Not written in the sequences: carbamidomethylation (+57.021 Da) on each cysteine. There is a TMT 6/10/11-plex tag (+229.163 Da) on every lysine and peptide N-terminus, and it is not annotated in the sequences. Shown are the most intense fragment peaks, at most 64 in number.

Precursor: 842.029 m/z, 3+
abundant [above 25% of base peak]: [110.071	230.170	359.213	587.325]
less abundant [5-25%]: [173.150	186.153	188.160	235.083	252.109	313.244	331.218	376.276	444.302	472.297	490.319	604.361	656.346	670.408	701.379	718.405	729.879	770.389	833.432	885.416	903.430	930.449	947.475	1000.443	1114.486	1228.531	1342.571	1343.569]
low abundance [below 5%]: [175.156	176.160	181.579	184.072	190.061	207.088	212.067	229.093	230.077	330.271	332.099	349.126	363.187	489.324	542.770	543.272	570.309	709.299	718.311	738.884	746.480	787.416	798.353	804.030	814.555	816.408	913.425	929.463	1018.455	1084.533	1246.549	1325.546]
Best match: EIDS(ph)NDDNNNHNDNNNK 99%
PTMs: phosphorylation on S4
Share of listed intensity explained: 77%
Source protein: phosphatidate phosphatase (PF3D7_0303200, O77317)
Position in protein: 668-684
Measured neutral mass: 2523.065 Da
Residues whose order the peaks leave open: S4-N10
Fragment annotation: 376.28 (y1) | 490.32 (y2) | 604.36 (y3) | 718.41 (y4) | 833.43 (y5) | 947.48 (y6) | 1084.53 (y7) | 542.77 (y7(2+)) | 359.21 (b1) | 472.30 (b2) | 587.33 (b3) | 701.38 (y4-NH3) | 816.41 (y5-NH3) | 929.46 (y6-H2O) | 930.45 (y6-NH3) | 656.35 (b4-H3PO4) | 770.39 (b5-H3PO4) | 885.42 (b6-H3PO4) | 1000.44 (b7-H3PO4) | 1114.49 (b8-H3PO4) | 1228.53 (b9-H3PO4) | 1342.57 (b10-H3PO4) | 331.22 (a1) | 444.30 (a2) | 229.09 (NN internal) | 230.08 (ND internal) | 252.11 (NH internal) | 110.07 (Imm-H) | 230.17 (intact tag) | 543.27 (y7(2+) isotope) | 1343.57 (b10-H3PO4 isotope)

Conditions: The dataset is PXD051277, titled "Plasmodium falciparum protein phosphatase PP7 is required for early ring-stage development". This one is from Plasmodium falciparum 3D7. The sample: strain: 3D7 DiCre PP7-HA:loxP; material: schizonts (saponin-lysed parasite pellet); medium: RPMI 1640 with Albumax II in human erythrocytes; extract: SMOAC phosphopeptide enrichment, basic reversed-phase fractionation; tmt channels: vehicle (DMSO) vs rapamycin-induced PP7 disruption, 5 each; fraction: fraction 4. Proteolytic enzyme: trypsin. Spectra from Orbitrap Eclipse, fragmentation method HCD.